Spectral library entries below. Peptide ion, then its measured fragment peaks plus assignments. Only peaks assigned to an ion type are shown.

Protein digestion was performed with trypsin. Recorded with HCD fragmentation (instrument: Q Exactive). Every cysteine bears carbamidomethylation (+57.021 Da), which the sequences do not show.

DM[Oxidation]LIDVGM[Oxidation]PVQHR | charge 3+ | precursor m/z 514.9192
636.359  100 = y5
263.070  42 = b2
175.119  28 = y1
199.072  16 = b2-CH4SO
539.307  13 = y4
440.235  13 = y3
840.410  12 = y7
318.685  12 = y5++
227.176  12 = internal-LI
Assignment confidence: 99%